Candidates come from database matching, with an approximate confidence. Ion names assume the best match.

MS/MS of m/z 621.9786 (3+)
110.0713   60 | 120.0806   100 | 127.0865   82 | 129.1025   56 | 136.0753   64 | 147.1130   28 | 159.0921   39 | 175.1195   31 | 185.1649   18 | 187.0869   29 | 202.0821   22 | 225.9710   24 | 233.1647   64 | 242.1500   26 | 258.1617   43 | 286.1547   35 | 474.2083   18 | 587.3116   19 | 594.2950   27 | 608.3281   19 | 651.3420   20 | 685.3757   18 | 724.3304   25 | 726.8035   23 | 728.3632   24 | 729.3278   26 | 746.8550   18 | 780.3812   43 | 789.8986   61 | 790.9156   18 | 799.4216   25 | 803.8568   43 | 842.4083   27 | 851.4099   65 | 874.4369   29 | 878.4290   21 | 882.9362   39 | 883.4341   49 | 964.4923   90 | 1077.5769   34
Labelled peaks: 175.1195 = y1, 594.2950 = y4, 780.3812 = y5, 851.4099 = y6, 964.4923 = y7, 1077.5769 = y8, 789.8986 = y12++, 882.9362 = y13++, 286.1547 = b2, 874.4369 = y13-NH3++, 258.1617 = a2, 202.0821 = SN internal, 110.0713 = immonium H, 136.0753 = immonium Y, 159.0921 = immonium W, 883.4341 = y13++ isotope
Match: VWSNYHLLAWYQQR
Match confidence: high
Other possibilities: none close
Modified residues: none
Chemical formula: C89H122N24O21
Calculated monoisotopic mass: 1862.9216 Da
Error: -4.1 ppm
Bond coverage: 8 of 13
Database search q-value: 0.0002
Measured neutral mass: 1862.914 Da
Stretches of unproven order: S3-H6, Y11-Q13

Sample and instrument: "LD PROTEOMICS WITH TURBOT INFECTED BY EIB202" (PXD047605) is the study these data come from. The origin of the sample is Scophthalmus maximus. The digesting enzyme was trypsin. Fragmentation by HCD; spectra measured on Q Exactive HF.